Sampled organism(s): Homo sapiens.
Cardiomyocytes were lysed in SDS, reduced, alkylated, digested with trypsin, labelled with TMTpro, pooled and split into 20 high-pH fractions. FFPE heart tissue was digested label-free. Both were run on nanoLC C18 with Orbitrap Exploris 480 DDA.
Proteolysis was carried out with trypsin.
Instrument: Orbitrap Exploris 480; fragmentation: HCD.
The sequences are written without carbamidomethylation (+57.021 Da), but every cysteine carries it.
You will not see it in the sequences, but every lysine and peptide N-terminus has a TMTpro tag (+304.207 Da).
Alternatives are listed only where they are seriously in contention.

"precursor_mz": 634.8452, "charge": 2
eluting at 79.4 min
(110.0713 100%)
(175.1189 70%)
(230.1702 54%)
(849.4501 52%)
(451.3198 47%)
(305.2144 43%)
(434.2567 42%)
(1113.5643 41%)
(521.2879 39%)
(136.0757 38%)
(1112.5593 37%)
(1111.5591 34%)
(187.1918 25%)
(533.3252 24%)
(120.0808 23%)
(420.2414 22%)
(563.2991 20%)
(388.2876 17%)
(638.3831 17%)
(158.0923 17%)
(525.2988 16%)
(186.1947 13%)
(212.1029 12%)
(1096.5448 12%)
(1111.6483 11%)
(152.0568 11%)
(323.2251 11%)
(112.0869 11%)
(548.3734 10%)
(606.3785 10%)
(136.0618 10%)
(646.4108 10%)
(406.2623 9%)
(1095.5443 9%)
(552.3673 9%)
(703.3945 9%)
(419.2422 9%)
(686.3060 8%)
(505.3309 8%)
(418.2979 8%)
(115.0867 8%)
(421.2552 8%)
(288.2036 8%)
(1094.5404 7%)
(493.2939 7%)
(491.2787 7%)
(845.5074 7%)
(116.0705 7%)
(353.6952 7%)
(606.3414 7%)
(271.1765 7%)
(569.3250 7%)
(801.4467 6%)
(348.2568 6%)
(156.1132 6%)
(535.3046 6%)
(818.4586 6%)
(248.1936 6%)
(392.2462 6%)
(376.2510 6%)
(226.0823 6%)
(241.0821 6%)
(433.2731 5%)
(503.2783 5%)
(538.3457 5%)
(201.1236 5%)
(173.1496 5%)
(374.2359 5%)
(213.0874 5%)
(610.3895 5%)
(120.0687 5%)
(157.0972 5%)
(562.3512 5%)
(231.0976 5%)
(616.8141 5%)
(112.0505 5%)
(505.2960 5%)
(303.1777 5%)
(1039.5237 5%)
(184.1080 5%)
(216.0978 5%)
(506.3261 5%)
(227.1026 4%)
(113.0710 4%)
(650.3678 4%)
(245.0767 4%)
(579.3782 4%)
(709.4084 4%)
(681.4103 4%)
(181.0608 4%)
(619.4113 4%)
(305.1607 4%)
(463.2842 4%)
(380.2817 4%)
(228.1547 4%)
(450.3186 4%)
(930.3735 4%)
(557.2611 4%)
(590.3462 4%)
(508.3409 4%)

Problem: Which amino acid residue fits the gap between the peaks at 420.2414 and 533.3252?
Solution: Spacing 113.0838 -> leucine or isoleucine (L/I), residue mass 113.0841.

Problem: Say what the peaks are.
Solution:
  175.1189 y1+
  288.2036 y2+
  419.2422 y3+
  849.4501 y7+
  420.2414 b1+
  533.3252 b2+
  158.0923 y1-NH3+
  271.1765 y2-NH3+
  703.3945 b4-H2O+
  392.2462 a1+
  505.3309 a2+
  112.0869 R-NH3 immonium
  305.2144 tag ion

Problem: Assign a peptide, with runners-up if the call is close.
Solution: DISTEMIR (very likely)

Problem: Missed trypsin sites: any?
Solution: None present.

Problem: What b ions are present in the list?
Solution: b1 and b2.

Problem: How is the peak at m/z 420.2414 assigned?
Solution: The ion b1+ accounts for m/z 420.2414: the first residue (D), charge 1+.

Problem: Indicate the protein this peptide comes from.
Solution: Disks large-associated protein 5 (DLGAP5, Q15398), residues 13 to 20.